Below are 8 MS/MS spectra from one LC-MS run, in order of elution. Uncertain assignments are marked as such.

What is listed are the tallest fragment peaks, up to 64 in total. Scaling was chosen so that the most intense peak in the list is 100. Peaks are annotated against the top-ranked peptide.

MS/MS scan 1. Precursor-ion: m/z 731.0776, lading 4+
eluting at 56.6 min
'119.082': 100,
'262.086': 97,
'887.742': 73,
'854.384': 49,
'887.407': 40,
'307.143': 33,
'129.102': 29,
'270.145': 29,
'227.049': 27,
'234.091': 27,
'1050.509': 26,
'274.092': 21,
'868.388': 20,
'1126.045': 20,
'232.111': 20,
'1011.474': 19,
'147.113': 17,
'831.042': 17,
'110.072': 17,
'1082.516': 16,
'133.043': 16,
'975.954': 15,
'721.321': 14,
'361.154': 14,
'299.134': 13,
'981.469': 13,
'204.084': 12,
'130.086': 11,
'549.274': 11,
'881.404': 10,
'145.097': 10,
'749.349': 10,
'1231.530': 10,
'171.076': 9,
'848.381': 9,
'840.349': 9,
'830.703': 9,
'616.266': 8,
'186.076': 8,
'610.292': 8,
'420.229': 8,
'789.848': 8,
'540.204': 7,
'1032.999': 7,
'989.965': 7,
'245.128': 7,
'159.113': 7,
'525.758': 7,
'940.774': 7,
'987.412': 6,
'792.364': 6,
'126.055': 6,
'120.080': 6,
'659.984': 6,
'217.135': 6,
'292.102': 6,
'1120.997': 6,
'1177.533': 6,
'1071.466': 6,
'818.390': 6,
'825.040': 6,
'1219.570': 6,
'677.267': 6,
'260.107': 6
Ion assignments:
| m/z | ion |
|---|---|
| 147.113 | y1+ +K |
| 307.143 | y2+ +C[Carbamidomethyl] |
| 420.229 | y3+ +L |
| 549.274 | y4+ +E |
| 721.321 | y6+ +GD |
| 868.388 | y7+ +F |
| 981.469 | y8+ +L |
| 1082.516 | y9+ +T |
| 1219.570 | y10+ +H |
| 610.292 | y10++ |
| 975.954 | y16++ |
| 1011.474 | y17++ +A |
| 749.349 | y19+++ +SH |
| 792.364 | y20+++ +E |
| 830.703 | y21+++ +D |
| 854.384 | y22+++ +A |
| 887.407 | y23+++ +V |
| 262.086 | b2+ +TC[Carbamidomethyl] |
| 361.154 | b3+ +V |
| 129.102 | y1-H2O+ |
| 130.086 | y1-NH3+ |
| 1120.997 | b20-NH3++ |
| 234.091 | a2+ |
| 232.111 | internal-C[Carbamidomethyl]V-CO |
| 260.107 | internal-C[Carbamidomethyl]V |
| 110.072 | Imm-H |
| 120.080 | Imm-F |
| 133.043 | Imm-C(cam) |
| 831.042 | y21+++ 13C |
| 887.742 | y23+++ 13C |
Ranking:
1. TC[Carbamidomethyl]VADESHAGC[Carbamidomethyl]EK[Carbamidomethyl]SLHTLFGDELC[Carbamidomethyl]K (0.50)
2. TC[Carbamidomethyl]VADESHAGC[Carbamidomethyl]E[Carbamidomethyl]KSLHTLFGDELC[Carbamidomethyl]K (0.20)
3. anything else (0.30)
The fragments leave the site open.

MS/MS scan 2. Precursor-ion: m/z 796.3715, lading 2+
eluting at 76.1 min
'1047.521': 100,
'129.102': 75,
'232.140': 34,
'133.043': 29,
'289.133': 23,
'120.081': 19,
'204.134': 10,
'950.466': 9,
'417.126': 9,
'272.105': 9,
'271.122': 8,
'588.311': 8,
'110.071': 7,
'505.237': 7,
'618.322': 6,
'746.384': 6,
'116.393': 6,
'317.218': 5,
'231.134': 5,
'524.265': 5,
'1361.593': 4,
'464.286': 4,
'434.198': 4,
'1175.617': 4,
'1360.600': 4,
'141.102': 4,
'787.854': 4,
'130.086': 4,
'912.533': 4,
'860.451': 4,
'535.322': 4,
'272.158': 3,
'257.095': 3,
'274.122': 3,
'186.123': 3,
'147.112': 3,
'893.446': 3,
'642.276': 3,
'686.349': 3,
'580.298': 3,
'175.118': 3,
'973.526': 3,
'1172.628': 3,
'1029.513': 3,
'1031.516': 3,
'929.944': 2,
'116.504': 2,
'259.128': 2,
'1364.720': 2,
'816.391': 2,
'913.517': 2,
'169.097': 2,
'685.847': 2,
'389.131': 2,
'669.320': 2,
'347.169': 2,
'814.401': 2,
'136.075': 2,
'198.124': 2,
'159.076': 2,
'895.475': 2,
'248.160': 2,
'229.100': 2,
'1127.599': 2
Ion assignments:
| m/z | ion |
|---|---|
| 175.118 | y1+ +R |
| 232.140 | y2+ +G |
| 347.169 | y3+ +D |
| 434.198 | y4+ +S |
| 505.237 | y5+ +A |
| 618.322 | y6+ +L |
| 746.384 | y7+ +Q |
| 893.446 | y8+ +F |
| 950.466 | y9+ +G |
| 1047.521 | y10+ +P |
| 524.265 | y10++ |
| 1175.617 | y11+ +K |
| 588.311 | y11++ |
| 257.095 | b2+ +C[Pyro-carbamidomethyl]I |
| 417.126 | b3+ +C[Carbamidomethyl] |
| 642.276 | b5+ +KP |
| 1360.600 | b12+ |
| 1029.513 | y10-H2O+ |
| 229.100 | a2+ |
| 389.131 | a3+ |
| 787.854 | prec-NH3++ |
| 159.076 | internal-AS |
| 272.158 | internal-LAS |
| 274.122 | internal-IC[Carbamidomethyl] |
| 289.133 | internal-C[Carbamidomethyl]K |
| 120.081 | Imm-F |
| 133.043 | Imm-C(cam) |
| 1361.593 | b12+ 13C |
Ranking:
1. C[Pyro-carbamidomethyl]IC[Carbamidomethyl]KPGFQLASDGR (0.75)
2. anything else (0.25)

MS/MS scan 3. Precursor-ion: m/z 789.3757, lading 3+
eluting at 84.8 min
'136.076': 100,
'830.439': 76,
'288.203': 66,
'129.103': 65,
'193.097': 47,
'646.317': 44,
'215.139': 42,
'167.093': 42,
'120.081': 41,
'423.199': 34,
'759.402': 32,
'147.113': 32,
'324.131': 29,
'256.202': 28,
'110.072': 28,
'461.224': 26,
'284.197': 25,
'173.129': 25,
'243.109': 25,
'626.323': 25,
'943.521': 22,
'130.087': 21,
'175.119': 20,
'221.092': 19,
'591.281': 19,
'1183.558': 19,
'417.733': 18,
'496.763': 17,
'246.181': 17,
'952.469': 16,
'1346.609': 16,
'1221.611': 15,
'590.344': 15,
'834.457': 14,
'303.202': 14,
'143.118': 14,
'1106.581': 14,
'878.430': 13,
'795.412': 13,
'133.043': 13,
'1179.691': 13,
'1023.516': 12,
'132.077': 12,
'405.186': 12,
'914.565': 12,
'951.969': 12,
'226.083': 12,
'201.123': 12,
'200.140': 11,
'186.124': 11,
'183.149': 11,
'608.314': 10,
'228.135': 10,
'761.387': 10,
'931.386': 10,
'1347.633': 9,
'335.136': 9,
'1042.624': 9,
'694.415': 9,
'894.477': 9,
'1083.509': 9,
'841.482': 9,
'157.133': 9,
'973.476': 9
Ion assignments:
| m/z | ion |
|---|---|
| 147.113 | y1+ +K |
| 246.181 | y2+ +V |
| 795.412 | y6+ |
| 894.477 | y7+ +V |
| 1023.516 | y8+ +E |
| 1346.609 | y10+ +YC[Carbamidomethyl] |
| 324.131 | b2+ +H[Carbamidomethyl]E |
| 423.199 | b3+ +V |
| 591.281 | b5+ +PA |
| 461.224 | b8++ +KSD |
| 129.103 | y1-H2O+ |
| 130.087 | y1-NH3+ |
| 405.186 | b3-H2O+ |
| 167.093 | a1+ |
| 1183.558 | prec++ |
| 110.072 | Imm-H |
| 120.081 | Imm-F |
| 133.043 | Imm-C(cam) |
| 136.076 | Imm-Y |
Ranking:
1. H[Carbamidomethyl]EVPAKSDVYC[Carbamidomethyl]EVC[Carbamidomethyl]EFLVK (0.35)
2. [Carbamidomethyl]-HEVPAKSDVYC[Carbamidomethyl]EVC[Carbamidomethyl]EFLVK (0.30)
3. anything else (0.35)
The fragments leave the site open.

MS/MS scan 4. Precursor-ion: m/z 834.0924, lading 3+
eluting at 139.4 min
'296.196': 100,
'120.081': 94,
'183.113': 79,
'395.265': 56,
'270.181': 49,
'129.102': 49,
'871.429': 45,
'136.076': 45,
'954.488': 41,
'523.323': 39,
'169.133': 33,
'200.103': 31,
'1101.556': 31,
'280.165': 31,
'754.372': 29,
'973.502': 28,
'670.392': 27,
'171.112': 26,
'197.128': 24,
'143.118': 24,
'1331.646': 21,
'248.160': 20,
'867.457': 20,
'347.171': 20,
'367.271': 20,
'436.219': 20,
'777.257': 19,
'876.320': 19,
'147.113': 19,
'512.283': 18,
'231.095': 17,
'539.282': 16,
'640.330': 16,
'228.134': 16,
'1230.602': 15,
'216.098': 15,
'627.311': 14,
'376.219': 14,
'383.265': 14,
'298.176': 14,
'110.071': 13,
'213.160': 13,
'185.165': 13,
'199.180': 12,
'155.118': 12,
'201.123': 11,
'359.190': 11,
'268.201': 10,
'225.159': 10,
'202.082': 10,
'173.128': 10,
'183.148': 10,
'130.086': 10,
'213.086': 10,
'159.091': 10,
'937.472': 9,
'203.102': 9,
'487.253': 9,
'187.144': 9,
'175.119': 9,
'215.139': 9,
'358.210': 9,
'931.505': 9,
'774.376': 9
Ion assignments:
| m/z | ion |
|---|---|
| 147.113 | y1+ +K |
| 248.160 | y2+ +T |
| 376.219 | y3+ +Q |
| 539.282 | y4+ +Y |
| 640.330 | y5+ +T |
| 754.372 | y6+ +N |
| 867.457 | y7+ +L |
| 954.488 | y8+ +S |
| 1101.556 | y9+ +F |
| 1230.602 | y10+ +E |
| 1331.646 | y11+ +T |
| 183.113 | b2+ +[Delta:H(2)C(2)]-VG |
| 296.196 | b3+ +L |
| 395.265 | b4+ +V |
| 523.323 | b5+ +Q |
| 670.392 | b6+ +F |
| 973.502 | b9+ +SDT |
| 129.102 | y1-H2O+ |
| 130.086 | y1-NH3+ |
| 358.210 | y3-H2O+ |
| 359.190 | y3-NH3+ |
| 155.118 | a2+ |
| 268.201 | a3+ |
| 367.271 | a4+ |
| 143.118 | internal-GL-CO |
| 169.133 | internal-PV-CO |
| 171.112 | internal-GL |
| 173.128 | internal-VT-CO |
| 185.165 | internal-LV-CO |
| 197.128 | internal-PV |
| 201.123 | internal-VT |
| 203.102 | internal-TE-CO |
| 213.086 | internal-TE-H2O |
| 213.160 | internal-LV |
| 216.098 | internal-NT |
| 228.134 | internal-VQ |
| 231.095 | internal-TE |
| 270.181 | internal-GLV |
| 280.165 | internal-TPV-H2O |
| 298.176 | internal-TPV |
| 120.081 | Imm-F |
| 136.076 | Imm-Y |
Ranking:
1. [Delta:H(2)C(2)]-VGLVQFSDTPVTEFSLNTYQTK (0.90)

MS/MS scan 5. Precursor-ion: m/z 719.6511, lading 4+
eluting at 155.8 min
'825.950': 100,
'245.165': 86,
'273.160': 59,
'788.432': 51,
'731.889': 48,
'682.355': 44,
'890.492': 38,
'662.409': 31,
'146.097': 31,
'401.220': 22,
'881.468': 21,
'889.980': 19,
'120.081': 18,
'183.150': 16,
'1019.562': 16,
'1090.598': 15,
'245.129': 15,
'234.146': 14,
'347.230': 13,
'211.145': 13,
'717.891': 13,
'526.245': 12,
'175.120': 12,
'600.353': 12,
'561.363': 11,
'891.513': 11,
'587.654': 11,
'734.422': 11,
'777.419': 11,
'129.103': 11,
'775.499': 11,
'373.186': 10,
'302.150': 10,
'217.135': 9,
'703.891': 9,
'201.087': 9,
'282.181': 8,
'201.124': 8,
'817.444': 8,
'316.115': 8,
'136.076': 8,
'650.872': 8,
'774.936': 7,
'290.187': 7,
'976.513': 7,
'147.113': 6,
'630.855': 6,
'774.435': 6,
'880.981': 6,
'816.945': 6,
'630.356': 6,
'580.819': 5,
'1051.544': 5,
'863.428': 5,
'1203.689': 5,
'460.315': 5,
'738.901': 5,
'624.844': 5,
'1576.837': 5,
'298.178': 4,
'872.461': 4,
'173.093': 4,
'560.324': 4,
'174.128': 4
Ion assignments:
| m/z | ion |
|---|---|
| 147.113 | y1+ +K |
| 234.146 | y2+ +S |
| 347.230 | y3+ +L |
| 460.315 | y4+ +I |
| 561.363 | y5+ +T |
| 662.409 | y6+ +T |
| 775.499 | y7+ +I |
| 1019.562 | y9+ +ED |
| 1090.598 | y10+ +A |
| 1203.689 | y11+ +L |
| 650.872 | y12++ +P |
| 245.129 | b2+ +[Delta:H(2)C(2)]-FA |
| 373.186 | b3+ +Q |
| 600.353 | b5+ +KV |
| 560.324 | b10++ |
| 624.844 | b11++ +E |
| 682.355 | b12++ +D |
| 731.889 | b13++ +V |
| 788.432 | b14++ +L |
| 129.103 | y1-H2O+ |
| 146.097 | a1+ |
| 217.135 | a2+ |
| 282.181 | internal-PLA |
| 298.178 | internal-VPT |
| 316.115 | internal-AED |
| 120.081 | Imm-F |
Ranking:
1. [Delta:H(2)C(2)]-FAQKVPTAHLEDVLPLAEDITTILSK (0.85)
2. anything else (0.15)

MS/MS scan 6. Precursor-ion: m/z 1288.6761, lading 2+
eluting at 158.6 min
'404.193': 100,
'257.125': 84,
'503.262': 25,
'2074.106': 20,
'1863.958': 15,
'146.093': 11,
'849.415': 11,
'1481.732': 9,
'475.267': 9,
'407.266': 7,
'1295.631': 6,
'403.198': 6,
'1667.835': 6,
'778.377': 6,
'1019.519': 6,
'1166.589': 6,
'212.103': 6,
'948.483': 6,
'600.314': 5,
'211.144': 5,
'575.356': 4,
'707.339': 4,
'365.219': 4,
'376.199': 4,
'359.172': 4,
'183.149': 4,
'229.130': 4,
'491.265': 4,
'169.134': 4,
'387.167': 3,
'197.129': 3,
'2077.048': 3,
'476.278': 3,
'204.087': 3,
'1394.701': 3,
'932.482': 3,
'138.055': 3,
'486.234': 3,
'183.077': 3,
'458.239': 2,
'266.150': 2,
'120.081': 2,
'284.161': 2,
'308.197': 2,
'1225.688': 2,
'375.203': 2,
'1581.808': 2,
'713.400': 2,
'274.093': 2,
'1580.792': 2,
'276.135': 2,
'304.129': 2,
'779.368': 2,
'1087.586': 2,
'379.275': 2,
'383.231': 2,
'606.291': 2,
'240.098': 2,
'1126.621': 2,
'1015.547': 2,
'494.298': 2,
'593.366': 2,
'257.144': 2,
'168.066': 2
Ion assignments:
| m/z | ion |
|---|---|
| 491.265 | y4+ |
| 606.291 | y5+ +D |
| 707.339 | y6+ +T |
| 778.377 | y7+ +A |
| 849.415 | y8+ +A |
| 948.483 | y9+ +V |
| 1019.519 | y10+ +A |
| 1166.589 | y11+ +F |
| 1295.631 | y12+ +E |
| 1394.701 | y13+ +V |
| 1481.732 | y14+ +S |
| 1580.792 | y15+ +V |
| 1667.835 | y16+ +S |
| 1863.958 | y18+ +PV |
| 932.482 | y18++ |
| 2074.106 | y20+ +PL |
| 257.125 | b2+ +[Carbamidomethyl]-AQ |
| 404.193 | b3+ +F |
| 503.262 | b4+ +V |
| 600.314 | b5+ +P |
| 713.400 | b6+ +L |
| 240.098 | b2-NH3+ |
| 387.167 | b3-NH3+ |
| 486.234 | b4-NH3+ |
| 229.130 | a2+ |
| 376.199 | a3+ |
| 475.267 | a4+ |
| 169.134 | internal-VP-CO |
| 183.149 | internal-PL-CO |
| 197.129 | internal-VP |
| 211.144 | internal-PL |
| 266.150 | internal-PVS-H2O |
| 276.135 | internal-QF |
| 284.161 | internal-PVS |
| 308.197 | internal-PLP |
| 375.203 | internal-QFV |
| 383.231 | internal-PVSV |
| 407.266 | internal-VPLP |
| 494.298 | internal-PLPVS |
| 593.366 | internal-PLPVSV |
| 120.081 | Imm-F |
| 1581.808 | y15+ 13C |
Ranking:
1. [Carbamidomethyl]-AQFVPLPVSVSVEFAVAATDC[Carbamidomethyl]IAK (0.75)
2. anything else (0.25)

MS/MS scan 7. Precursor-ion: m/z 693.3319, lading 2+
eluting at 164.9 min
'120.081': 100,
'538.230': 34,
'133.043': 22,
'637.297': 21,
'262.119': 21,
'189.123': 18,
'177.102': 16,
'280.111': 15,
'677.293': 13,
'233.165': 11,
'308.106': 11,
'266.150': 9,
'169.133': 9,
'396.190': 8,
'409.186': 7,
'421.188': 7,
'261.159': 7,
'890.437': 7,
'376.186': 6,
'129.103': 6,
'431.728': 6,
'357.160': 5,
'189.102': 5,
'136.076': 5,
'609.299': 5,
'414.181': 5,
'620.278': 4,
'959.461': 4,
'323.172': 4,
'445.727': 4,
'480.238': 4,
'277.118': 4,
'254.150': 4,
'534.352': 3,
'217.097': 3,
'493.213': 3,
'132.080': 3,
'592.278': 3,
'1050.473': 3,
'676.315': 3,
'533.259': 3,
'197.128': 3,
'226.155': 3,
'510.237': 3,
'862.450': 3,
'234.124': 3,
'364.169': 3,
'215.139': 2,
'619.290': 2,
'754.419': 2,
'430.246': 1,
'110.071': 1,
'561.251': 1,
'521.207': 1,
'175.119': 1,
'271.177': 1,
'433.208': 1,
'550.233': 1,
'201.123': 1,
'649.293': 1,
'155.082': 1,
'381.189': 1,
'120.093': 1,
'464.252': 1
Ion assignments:
| m/z | ion |
|---|---|
| 189.123 | y2+ +LG |
| 262.119 | b2+ +[Carbamidomethyl]-FG |
| 409.186 | b3+ +F |
| 538.230 | b4+ +E |
| 637.297 | b5+ +V |
| 890.437 | b8+ +GPV |
| 1050.473 | b9+ +C[Carbamidomethyl] |
| 959.461 | y9-H2O+ |
| 619.290 | b5-H2O+ |
| 676.315 | b6-H2O+ |
| 177.102 | a1+ |
| 234.124 | a2+ |
| 381.189 | a3+ |
| 510.237 | a4+ |
| 609.299 | a5+ |
| 155.082 | internal-GP |
| 169.133 | internal-PV-CO |
| 197.128 | internal-PV |
| 233.165 | internal-FL-CO |
| 254.150 | internal-VGP |
| 261.159 | internal-FL |
| 277.118 | internal-FE |
| 280.111 | internal-C[Carbamidomethyl]F-CO |
| 308.106 | internal-C[Carbamidomethyl]F |
| 357.160 | internal-PVC[Carbamidomethyl] |
| 376.186 | internal-FEV |
| 414.181 | internal-GPVC[Carbamidomethyl] |
| 421.188 | internal-C[Carbamidomethyl]FL |
| 433.208 | internal-GFEV |
| 120.081 | Imm-F |
| 133.043 | Imm-C(cam) |
Ranking:
1. [Carbamidomethyl]-FGFEVGPVC[Carbamidomethyl]FLG (0.70)
2. anything else (0.30)

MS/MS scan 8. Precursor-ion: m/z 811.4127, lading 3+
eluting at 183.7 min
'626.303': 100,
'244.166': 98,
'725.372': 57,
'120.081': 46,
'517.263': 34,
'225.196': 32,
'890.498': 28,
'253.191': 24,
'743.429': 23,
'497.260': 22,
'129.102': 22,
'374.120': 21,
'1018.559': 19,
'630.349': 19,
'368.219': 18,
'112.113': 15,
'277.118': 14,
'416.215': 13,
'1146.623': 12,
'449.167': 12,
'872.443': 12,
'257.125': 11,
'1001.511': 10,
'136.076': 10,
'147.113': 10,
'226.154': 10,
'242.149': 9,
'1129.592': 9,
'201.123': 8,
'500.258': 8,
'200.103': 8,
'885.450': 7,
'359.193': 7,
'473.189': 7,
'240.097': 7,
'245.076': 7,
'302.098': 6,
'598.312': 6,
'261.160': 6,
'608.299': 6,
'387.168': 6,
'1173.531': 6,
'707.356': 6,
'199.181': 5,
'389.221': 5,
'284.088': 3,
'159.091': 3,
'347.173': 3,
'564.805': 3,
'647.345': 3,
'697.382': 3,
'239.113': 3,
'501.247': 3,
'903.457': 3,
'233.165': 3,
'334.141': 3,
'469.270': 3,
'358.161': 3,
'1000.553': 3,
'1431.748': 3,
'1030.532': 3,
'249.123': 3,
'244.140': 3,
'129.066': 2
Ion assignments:
| m/z | ion |
|---|---|
| 147.113 | y1+ +K |
| 244.166 | y2+ +P |
| 359.193 | y3+ +D |
| 416.215 | y4+ +G |
| 517.263 | y5+ +T |
| 630.349 | y6+ +I |
| 743.429 | y7+ +L |
| 890.498 | y8+ +F |
| 1018.559 | y9+ +Q |
| 1146.623 | y10+ +Q |
| 1431.748 | y13+ +GDI |
| 253.191 | b2+ +[Delta:H(2)C(2)]-IL |
| 368.219 | b3+ +D |
| 497.260 | b4+ +E |
| 626.303 | b5+ +E |
| 725.372 | b6+ +V |
| 872.443 | b7+ +F |
| 1173.531 | b10+ +EGD |
| 129.102 | y1-H2O+ |
| 226.154 | y2-H2O+ |
| 1000.553 | y9-H2O+ |
| 1129.592 | y10-NH3+ |
| 564.805 | y10-H2O++ |
| 608.299 | b5-H2O+ |
| 707.356 | b6-H2O+ |
| 112.113 | a1+ |
| 225.196 | a2+ |
| 469.270 | a4+ |
| 598.312 | a5+ |
| 697.382 | a6+ |
| 233.165 | internal-FL-CO |
| 242.149 | internal-IQ |
| 245.076 | internal-DE |
| 249.123 | internal-FE-CO |
| 257.125 | internal-QQ |
| 261.160 | internal-FL |
| 277.118 | internal-FE |
| 284.088 | internal-EGD-H2O |
| 302.098 | internal-EGD |
| 334.141 | internal-FEG |
| 358.161 | internal-LDE |
| 374.120 | internal-DEE |
| 389.221 | internal-QFL |
| 449.167 | internal-FEGD |
| 473.189 | internal-DEEV |
| 120.081 | Imm-F |
Ranking:
1. [Delta:H(2)C(2)]-ILDEEVFEGDIQQFLITGDPK (0.90)

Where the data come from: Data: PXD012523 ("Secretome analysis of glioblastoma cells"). Organism: Homo sapiens. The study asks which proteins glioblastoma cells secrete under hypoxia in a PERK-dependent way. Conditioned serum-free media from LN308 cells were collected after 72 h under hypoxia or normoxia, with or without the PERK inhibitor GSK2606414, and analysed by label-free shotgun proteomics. Sample details: strain: LN308 glioblastoma cell line; material: conditioned medium (secretome); medium: serum-free DMEM; extract: ethanol-precipitated proteins, tryptic digest. The protease here was trypsin. MS2 spectra: HCD, acquired on Q Exactive.